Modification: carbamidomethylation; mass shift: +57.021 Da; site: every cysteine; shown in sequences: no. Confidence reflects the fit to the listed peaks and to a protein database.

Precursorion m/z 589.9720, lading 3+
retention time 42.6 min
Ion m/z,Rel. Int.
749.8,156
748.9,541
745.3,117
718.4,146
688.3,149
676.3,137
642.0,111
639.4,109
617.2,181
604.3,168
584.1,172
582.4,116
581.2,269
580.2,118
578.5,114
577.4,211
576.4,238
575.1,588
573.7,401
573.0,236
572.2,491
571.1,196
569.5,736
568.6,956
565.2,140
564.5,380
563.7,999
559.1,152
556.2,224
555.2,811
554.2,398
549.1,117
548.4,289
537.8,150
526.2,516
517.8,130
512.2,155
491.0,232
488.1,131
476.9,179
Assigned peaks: -
Putative IDs: unassigned

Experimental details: Proteins were subjected to digestion with trypsin. Fragmentation type: CID. Expect fragment mass errors of up to 0.5 m/z.